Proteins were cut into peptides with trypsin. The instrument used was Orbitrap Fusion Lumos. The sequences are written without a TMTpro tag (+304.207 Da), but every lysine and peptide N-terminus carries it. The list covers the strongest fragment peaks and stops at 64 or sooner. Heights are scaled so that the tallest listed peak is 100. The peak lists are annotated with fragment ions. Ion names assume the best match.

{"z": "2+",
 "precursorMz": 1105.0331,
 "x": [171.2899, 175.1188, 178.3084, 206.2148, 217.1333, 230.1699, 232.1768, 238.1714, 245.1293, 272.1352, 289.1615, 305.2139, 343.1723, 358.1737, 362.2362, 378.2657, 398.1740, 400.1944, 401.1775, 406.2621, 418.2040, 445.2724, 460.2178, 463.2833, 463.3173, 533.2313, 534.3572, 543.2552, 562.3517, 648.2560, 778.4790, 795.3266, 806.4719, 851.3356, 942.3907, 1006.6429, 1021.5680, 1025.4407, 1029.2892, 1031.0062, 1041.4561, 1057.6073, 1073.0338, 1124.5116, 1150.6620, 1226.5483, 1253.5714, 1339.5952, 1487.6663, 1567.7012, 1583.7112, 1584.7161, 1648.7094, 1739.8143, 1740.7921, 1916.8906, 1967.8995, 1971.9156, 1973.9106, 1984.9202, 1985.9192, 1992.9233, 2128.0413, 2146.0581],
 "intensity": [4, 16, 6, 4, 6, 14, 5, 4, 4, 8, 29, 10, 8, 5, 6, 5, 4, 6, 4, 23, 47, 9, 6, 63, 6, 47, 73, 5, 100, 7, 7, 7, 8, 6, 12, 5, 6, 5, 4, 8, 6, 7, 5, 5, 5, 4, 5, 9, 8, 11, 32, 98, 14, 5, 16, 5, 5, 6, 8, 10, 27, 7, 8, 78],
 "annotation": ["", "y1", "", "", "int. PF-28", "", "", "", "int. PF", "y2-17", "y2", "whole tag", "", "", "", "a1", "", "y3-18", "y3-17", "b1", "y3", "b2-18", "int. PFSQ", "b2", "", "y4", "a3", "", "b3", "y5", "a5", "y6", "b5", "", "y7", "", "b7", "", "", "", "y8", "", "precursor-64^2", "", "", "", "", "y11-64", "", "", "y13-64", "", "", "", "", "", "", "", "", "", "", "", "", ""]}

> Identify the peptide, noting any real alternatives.
TGVPFSQM[Oxidation]VFFDDENR (prob. 0.99)

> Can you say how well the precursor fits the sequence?
The m/z calculates to 1105.0314, so the error is +1.6 ppm.

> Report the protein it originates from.
Magnesium-dependent phosphatase 1 (Mdp1, Q9D967), residues 111 to 126.

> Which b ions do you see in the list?
b1, b2, b3, b5 and b7.

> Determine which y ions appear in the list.
y1, y2, y3, y4, y5, y6, y7 and y8.